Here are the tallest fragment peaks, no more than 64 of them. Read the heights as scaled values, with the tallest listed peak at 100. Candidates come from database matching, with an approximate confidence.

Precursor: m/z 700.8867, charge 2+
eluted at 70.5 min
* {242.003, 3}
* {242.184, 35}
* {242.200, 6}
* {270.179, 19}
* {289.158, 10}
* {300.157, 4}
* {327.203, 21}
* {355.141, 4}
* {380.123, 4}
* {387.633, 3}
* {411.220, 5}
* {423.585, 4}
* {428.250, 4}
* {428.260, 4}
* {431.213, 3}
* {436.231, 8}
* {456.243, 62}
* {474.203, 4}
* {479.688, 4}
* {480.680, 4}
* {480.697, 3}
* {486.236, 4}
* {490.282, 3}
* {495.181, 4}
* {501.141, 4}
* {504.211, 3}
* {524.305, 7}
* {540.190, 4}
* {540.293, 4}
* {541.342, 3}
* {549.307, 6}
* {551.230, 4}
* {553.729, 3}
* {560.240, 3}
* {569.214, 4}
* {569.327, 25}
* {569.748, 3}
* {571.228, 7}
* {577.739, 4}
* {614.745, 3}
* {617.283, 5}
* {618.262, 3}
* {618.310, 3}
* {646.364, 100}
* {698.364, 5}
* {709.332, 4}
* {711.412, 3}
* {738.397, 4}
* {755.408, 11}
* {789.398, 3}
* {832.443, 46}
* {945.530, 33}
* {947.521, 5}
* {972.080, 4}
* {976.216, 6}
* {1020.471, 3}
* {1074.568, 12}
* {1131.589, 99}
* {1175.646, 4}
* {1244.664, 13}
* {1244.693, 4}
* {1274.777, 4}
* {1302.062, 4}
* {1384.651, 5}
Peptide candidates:
#1 [Carbamidomethyl]-VLGELWPLFGGR [very likely, 90%]
Elemental formula: C67H101N17O16
Theoretical neutral mass: 1399.7612 Da
Explained intensity: 72%
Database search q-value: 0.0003
Source protein: ATP-binding cassette sub-family D member 3 (ABCD3, P28288)
Protein's organism: Homo sapiens
Measured neutral mass: 1399.759 Da
Stretches of unproven order: G10-R12
Labelled peaks: 289.158: y3; 436.231: y4; 549.307: y5; 646.364: y6; 832.443: y7; 945.530: y8; 1074.568: y9; 1131.589: y10; 1244.693: y11; 270.179: b2; 327.203: b3; 456.243: b4; 569.327: b5; 755.408: b6; 947.521: b8-H2O; 242.184: a2; 428.250: a4; 486.236: internal GELW

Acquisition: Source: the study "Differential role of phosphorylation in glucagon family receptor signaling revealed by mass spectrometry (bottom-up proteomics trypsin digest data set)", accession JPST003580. Biological source: Homo sapiens. Sample conditions: strain: FreeStyle 293-F; material: cells; treatment: vehicle (DMSO); time: 10 min. Digestion of the proteins employed trypsin.